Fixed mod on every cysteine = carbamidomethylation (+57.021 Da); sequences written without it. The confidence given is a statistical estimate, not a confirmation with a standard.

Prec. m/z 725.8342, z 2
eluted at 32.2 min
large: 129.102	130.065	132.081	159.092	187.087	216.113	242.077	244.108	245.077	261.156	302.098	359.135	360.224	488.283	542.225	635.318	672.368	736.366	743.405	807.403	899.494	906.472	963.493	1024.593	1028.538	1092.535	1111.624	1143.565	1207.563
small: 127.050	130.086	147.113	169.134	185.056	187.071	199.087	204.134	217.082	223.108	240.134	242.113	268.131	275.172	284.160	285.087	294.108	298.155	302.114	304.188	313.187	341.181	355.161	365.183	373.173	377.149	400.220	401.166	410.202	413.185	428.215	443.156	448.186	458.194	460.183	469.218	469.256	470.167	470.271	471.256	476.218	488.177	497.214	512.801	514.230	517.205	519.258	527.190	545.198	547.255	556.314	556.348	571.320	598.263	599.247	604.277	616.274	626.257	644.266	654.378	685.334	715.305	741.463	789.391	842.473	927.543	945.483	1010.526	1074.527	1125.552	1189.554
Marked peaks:
  807.403 y_8
  244.108 b_2
  216.113 a_2
  963.493 y_10
  261.156 y_3
  743.405 y_8-CH4SO
  359.135 b_3
  736.366 y_7
  1207.563 y_12
  899.494 y_10-CH4SO
  302.098 DEG internal
  245.077 DE internal
  1092.535 y_11
  360.224 y_4
  1143.565 y_12-CH4SO
  906.472 y_9
  159.092 imm(W)
  635.318 y_6
  672.368 y_7-CH4SO
  488.283 y_5
  129.102 y_1-H2O
  1028.538 y_11-CH4SO
  204.134 y_2
  147.113 y_1
  488.177 b_4
  644.266 b_6
  842.473 y_9-CH4SO
  302.114 WD internal
  571.320 y_6-CH4SO
  545.198 b_5
  616.274 a_6
  789.391 y_8-H2O
  626.257 b_6-H2O
  460.183 a_4
  217.082 DE-CO internal
  1074.527 y_11-H2O
  471.256 y_5-NH3
  448.186 ATM(+15.99)Q internal
  401.166 DEGV internal
  527.190 b_5-H2O
  517.205 a_5
  715.305 b_7
  1189.554 y_12-H2O
  130.086 y_1-NH3
  476.218 TM(+15.99)QV internal
  377.149 TM(+15.99)Q internal
  470.167 b_4-H2O
  187.071 EG internal
  945.483 y_10-H2O
Likeliest peptide: GWDEGVATM(+15.99)QVGGK [confident, 99%]
Elemental formula: C61H95N17O22S; Error: -1.4 ppm; Matched intensity: 72%; From protein: Peptidyl-prolyl cis-trans isomerase (ytfC, P73037); Protein positions: 152-165; Residues the ladder does not order: G1-W2
Another precursor seems to contribute: SGPVSPWGKPALGAK, charge 2, m/z 726.40; its peaks: b_3 242.113, y_3 275.172, b_4 341.181, b_5 428.215, y_6 556.348, y_8 741.463, y_9 927.543, y_10 1024.593, y_11 1111.624

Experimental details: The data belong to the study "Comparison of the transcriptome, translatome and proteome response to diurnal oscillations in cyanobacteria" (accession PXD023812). The sample comes from Synechocystis sp. PCC 6803 substr. GT-I. Sample conditions: strain: PCC 6803 substrain GT-I; material: cells; medium: BG-11; setting: turbidostat photobioreactor, artificial day-night light regime, 7% CO2. The enzyme used for digestion was trypsin. Recorded with HCD fragmentation (instrument: Q Exactive HF).